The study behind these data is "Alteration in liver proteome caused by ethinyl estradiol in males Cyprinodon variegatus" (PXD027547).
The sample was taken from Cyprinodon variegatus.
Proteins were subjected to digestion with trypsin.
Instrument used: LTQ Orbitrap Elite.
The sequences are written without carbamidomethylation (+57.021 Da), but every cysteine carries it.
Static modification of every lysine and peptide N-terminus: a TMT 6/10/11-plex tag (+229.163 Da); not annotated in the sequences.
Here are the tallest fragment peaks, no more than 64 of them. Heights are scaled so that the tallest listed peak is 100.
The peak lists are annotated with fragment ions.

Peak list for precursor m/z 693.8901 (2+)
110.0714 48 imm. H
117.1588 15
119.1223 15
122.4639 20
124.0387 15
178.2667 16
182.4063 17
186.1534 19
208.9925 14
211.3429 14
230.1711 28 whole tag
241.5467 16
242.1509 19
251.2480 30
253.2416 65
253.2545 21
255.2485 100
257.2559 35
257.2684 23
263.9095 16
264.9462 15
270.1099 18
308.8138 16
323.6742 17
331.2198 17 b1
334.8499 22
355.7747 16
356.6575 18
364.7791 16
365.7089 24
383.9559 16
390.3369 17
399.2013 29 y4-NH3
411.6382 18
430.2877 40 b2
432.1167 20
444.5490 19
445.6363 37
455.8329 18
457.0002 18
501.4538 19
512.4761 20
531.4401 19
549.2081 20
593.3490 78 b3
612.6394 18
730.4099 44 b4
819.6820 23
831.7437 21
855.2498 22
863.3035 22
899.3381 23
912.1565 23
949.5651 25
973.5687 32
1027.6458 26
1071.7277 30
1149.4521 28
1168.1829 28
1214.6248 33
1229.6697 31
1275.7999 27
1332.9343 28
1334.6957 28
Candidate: TVYHLQPSGR [highly likely]
Chemical formula: C59[13C]4H100N17[15N]O17
Monoisotopic mass: 1385.7618 Da
Intensity explained: 18%
Backbone bonds with an ion: 4 of 9
Source protein: S-adenosylmethionine synthase (A0A3Q2E5V5)
Residues: 232-241
Taxon: Cyprinodon variegatus
Order not fixed by the main ion series: L5-R10